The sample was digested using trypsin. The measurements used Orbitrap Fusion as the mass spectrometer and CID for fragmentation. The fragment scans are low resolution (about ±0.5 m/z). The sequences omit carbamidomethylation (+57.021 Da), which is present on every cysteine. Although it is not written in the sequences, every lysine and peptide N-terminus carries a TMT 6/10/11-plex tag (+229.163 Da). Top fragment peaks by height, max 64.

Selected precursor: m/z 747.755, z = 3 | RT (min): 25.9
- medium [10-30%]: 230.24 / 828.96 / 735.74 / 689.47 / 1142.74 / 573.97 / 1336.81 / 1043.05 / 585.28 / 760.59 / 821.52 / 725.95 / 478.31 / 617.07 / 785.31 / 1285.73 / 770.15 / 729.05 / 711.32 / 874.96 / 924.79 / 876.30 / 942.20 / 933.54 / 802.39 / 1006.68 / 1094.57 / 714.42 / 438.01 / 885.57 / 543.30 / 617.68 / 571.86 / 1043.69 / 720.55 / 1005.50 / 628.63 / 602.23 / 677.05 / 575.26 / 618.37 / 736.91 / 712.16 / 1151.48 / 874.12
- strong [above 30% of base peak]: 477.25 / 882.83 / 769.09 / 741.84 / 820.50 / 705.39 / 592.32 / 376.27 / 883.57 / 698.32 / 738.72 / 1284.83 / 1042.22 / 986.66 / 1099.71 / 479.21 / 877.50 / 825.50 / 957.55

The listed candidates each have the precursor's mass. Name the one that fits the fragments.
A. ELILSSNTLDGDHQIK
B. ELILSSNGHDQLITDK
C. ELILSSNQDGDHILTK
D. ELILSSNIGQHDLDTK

D, peptide ELILSSNIGQHDLDTK.

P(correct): 99%
Peak assignments: y1+ +K = 376.27, y2+ +T = 477.25, y3+ +D = 592.32, y4+ +L = 705.39, y5+ +D = 820.50, y6+ +H = 957.55, y6++ = 479.21, y7++ +Q = 543.30, y8+ +G = 1142.74, y8++ = 571.86, y11++ +SNI = 729.05, y13++ +LS = 828.96, y14++ +I = 885.57, y15++ +L = 942.20, b3+ +ELI = 585.28, b4+ +L = 698.32, b7+ +SSN = 986.66, b8+ +I = 1099.71, b10+ +GQ = 1284.83, b11++ +H = 711.32, b12++ +D = 769.09, b13++ +L = 825.50, b14++ +D = 882.83, y3-NH3+ = 575.26, y5-H2O+ = 802.39, b14-H2O++ = 874.12, y9++ or y15+++ = 628.63, parent-H2O+++ = 741.84, y2+ isotope = 478.31, y5+ isotope = 821.52, b10+ isotope = 1285.73